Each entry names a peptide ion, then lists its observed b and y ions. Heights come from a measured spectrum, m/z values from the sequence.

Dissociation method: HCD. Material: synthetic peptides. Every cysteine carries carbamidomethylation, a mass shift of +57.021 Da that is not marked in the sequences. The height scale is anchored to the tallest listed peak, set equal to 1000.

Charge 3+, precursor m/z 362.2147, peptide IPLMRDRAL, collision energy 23
132.1019|1 [y1];
211.1441|6 [b2];
359.2401|7 [y3];
381.2080|14 [y6++];
437.7500|81 [y7++];
474.2671|2 [y4];
477.2711|6 [b8++];
486.2764|1000 [y8++]

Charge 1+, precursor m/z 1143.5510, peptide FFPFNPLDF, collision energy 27
166.0863|19 [y1];
281.1132|53 [y2];
295.1441|130 [b2];
392.1969|187 [b3];
394.1973|34 [y3];
491.2500|989 [y4];
539.2653|36 [b4];
605.2930|318 [y5];
653.3082|237 [b5];
750.3610|53 [b6];
752.3614|36 [y6];
849.4141|1000 [y7];
863.4450|78 [b7];
978.4720|110 [b8];
996.4825|84 [y8]

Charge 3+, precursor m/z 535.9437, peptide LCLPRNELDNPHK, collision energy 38
147.1128|245 [y1];
191.1159|15 [y3++];
274.1220|979 [b2];
284.1717|498 [y2];
362.1928|14 [y6++];
381.2245|564 [y3];
387.2061|50 [b3];
442.2263|33 [b7++];
495.2674|227 [y4];
556.2819|13 [b9++];
561.7861|47 [y9++];
610.3126|1000 [y10++];
613.3033|11 [b10++];
640.3599|12 [b5];
666.8546|720 [y11++];
723.3784|111 [y6];
730.3592|23 [b12++];
746.8699|604 [y12++];
754.4028|19 [b6];
852.4210|22 [y7];
883.4454|125 [b7];
966.4639|45 [y8];
1111.5564|45 [b9];
1219.6178|28 [y10];
1225.5994|45 [b10]

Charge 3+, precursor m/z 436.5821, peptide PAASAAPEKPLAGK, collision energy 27
147.1128|114 [y1];
169.0972|400 [b2];
204.1343|123 [y2];
240.1343|222 [b3];
243.1577|82 [y5++];
275.1714|125 [y3];
307.2052|68 [y6++];
327.1663|143 [b4];
371.7265|15 [y7++];
388.2554|23 [y4];
398.2034|308 [b5];
420.2529|1000 [y8++];
455.7715|188 [y9++];
460.7455|17 [b10++];
469.2405|409 [b6];
485.3082|638 [y5];
491.2900|105 [y10++];
517.2875|14 [b11++];
534.8060|316 [y11++];
552.8060|19 [b12++];
566.2933|17 [b7];
570.3246|770 [y12++];
581.3168|15 [b13++];
605.8431|703 [y13++];
613.4032|175 [y6];
695.3359|76 [b8];
742.4457|119 [y7];
823.4308|15 [b9];
839.4985|666 [y8];
910.5356|78 [y9];
981.5728|27 [y10];
1068.6047|24 [y11]

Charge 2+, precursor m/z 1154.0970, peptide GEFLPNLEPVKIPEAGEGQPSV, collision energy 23
118.0863|1 [y1];
187.0713|24 [b2];
205.1183|44 [y2];
302.1711|1000 [y3];
334.1397|273 [b3];
430.2296|29 [y4];
447.2238|84 [b4];
487.2511|23 [y5];
544.2766|12 [b5];
616.2937|10 [y6];
658.3195|15 [b6];
673.3151|52 [y7];
744.3522|34 [y8];
771.4036|59 [b7];
782.4245|1 [b14++];
817.9431|4 [b15++];
846.4538|2 [b16++];
900.4462|109 [b8];
910.9751|14 [b17++];
930.9887|174 [y18++];
939.4858|13 [b18++];
970.4476|202 [y10];
987.5308|19 [y19++];
997.4989|3 [b9];
1003.5151|151 [b19++];
1052.0415|12 [b20++];
1061.0649|3 [y20++];
1083.5317|25 [y11];
1095.5575|15 [b21++];
1096.5674|36 [b10];
1211.6266|28 [y12];
1224.6624|16 [b11];
1337.7463|129 [b12];
1407.7478|120 [y14];
1434.7991|2 [b13];
1536.7904|35 [y15];
1563.8417|21 [b14];
1634.8788|21 [b15];
1649.8745|8 [y16];
1691.9003|9 [b16];
1763.9174|4 [y17];
1820.9429|19 [b17];
1860.9702|50 [y18];
1877.9644|9 [b18]

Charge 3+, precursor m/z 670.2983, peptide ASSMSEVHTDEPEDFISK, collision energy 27
147.1128|37 [y1];
159.0764|198 [b2];
234.1448|99 [y2];
246.1084|44 [b3];
347.2289|21 [y3];
418.2134|120 [y7++];
494.2973|74 [y4];
609.3243|20 [y5];
659.3015|146 [y11++];
708.8357|119 [y12++];
773.3570|81 [y13++];
816.8730|880 [y14++];
835.4196|177 [y7];
882.3932|352 [y15++];
925.9093|1000 [y16++];
964.4622|59 [y8];
969.4253|253 [y17++];
1079.4891|79 [y9];
1180.5369|119 [y10];
1317.5957|70 [y11]

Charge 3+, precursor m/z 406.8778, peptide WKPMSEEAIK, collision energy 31
147.1128|1000 [y1];
158.0944|197 [b2++];
260.1969|326 [y2];
331.2340|158 [y3];
452.7259|50 [y8++];
460.2766|227 [y4];
516.7733|84 [y9++];
589.3192|52 [y5];
676.3512|207 [y6];
807.3917|82 [y7];
904.4445|194 [y8]

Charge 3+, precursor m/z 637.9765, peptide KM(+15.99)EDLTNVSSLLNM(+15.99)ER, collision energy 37
175.1190|333 [y1];
260.6072|13 [b4++];
276.1376|57 [b2];
304.1616|158 [y2];
339.6656|44 [y5++];
367.6731|61 [b6++];
396.2076|20 [y6++];
405.1802|50 [b3];
424.6945|58 [b7++];
451.1969|111 [y3];
474.2288|131 [b8++];
483.2397|14 [y8++];
517.7448|25 [b9++];
520.2072|378 [b4];
565.2399|767 [y4];
633.2913|426 [b5];
678.3239|778 [y5];
734.3389|295 [b6];
791.4080|187 [y6];
848.3818|1000 [b7];
878.4400|349 [y7];
947.4503|104 [b8];
965.4720|441 [y8];
1034.4823|14 [b9];
1064.5405|25 [y9];
1121.5143|43 [b10];
1178.5834|26 [y10];
1234.5984|16 [b11]

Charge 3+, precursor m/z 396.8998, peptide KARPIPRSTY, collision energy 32
182.0812|99 [y1];
283.1288|17 [y2];
312.1610|20 [y5++];
417.2294|19 [y7++];
453.2932|10 [b4];
495.2800|56 [y8++];
526.2620|41 [y4];
530.7985|1000 [y9++];
566.3773|15 [b5];
623.3148|478 [y5];
736.3988|13 [y6];
833.4516|200 [y7]

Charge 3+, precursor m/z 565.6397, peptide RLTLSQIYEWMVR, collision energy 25
175.1190|99 [y1];
274.1874|96 [y2];
296.1572|32 [y4++];
350.2110|46 [b6++];
405.2278|208 [y3];
406.7531|197 [b7++];
442.2102|153 [y6++];
484.3242|139 [b4];
488.2847|36 [b8++];
571.3562|88 [b5];
591.3072|562 [y4];
699.4148|1000 [b6];
720.3497|614 [y5];
812.4988|631 [b7];
883.4131|960 [y6];
975.5622|42 [b8];
996.4971|193 [y7];
1104.6047|42 [b9]

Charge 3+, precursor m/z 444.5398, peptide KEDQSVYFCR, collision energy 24
175.1190|30 [y1];
241.6126|31 [y3++];
251.1188|12 [b4++];
258.1448|8 [b2];
294.6348|36 [b5++];
323.1443|142 [y4++];
335.1496|105 [y2];
344.1690|4 [b6++];
372.6785|5 [y5++];
373.1718|15 [b3];
482.2180|399 [y3];
501.2303|59 [b4];
588.2624|340 [b5];
645.2814|1000 [y4];
687.3308|199 [b6];
744.3497|48 [y5];
831.3818|4 [y6];
850.3941|18 [b7]

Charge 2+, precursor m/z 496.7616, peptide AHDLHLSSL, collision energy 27
110.0706|36 [immonium H];
132.1019|183 [y1];
209.1033|725 [b2];
219.1339|515 [y2];
287.6403|226 [b5++];
306.1660|223 [y3];
324.1302|152 [b3];
344.1823|402 [b6++];
387.6983|1000 [b7++];
419.2500|73 [y4];
431.2143|562 [b8++];
437.2143|132 [b4];
461.2431|675 [y8++];
556.3090|99 [y5];
574.2732|664 [b5];
669.3930|85 [y6];
687.3573|455 [b6];
774.3893|216 [b7];
784.4199|560 [y7];
861.4213|63 [b8];
921.4789|21 [y8]

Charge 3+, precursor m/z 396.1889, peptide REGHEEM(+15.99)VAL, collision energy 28
132.1019|130 [y1];
203.1390|30 [y2];
240.6193|7 [b4++];
286.1510|7 [b2];
305.1406|46 [b5++];
369.6619|367 [b6++];
443.1796|1000 [b7++];
480.2314|48 [b4];
492.7138|114 [b8++];
528.2324|10 [b9++];
609.2739|22 [b5];
738.3165|41 [b6];
885.3519|47 [b7]

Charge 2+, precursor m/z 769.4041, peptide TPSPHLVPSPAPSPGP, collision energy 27
116.0706|63 [y1];
173.0921|80 [y2];
199.1077|9 [b2];
270.1448|1000 [y3];
286.1397|5 [b3];
357.1768|37 [y4];
383.1925|2 [b4];
454.2296|269 [y5];
458.7480|3 [b9++];
507.2744|8 [b10++];
520.2514|11 [b5];
525.2667|11 [y6];
542.7929|19 [b11++];
591.3193|16 [b12++];
622.3195|53 [y7];
626.8379|3 [y13++];
633.3355|61 [b6];
634.8353|24 [b13++];
670.3539|3 [y14++];
683.3617|13 [b14++];
709.3515|7 [y8];
711.8724|41 [b15++];
718.8802|5 [y15++];
732.4039|263 [b7];
806.4043|96 [y9];
829.4567|7 [b8];
905.4727|18 [y10];
916.4887|42 [b9];
1013.5414|4 [b10];
1084.5786|289 [b11];
1155.6157|2 [y12];
1181.6313|9 [b12];
1252.6685|5 [y13];
1268.6633|233 [b13];
1339.7004|3 [y14];
1422.7375|6 [b15]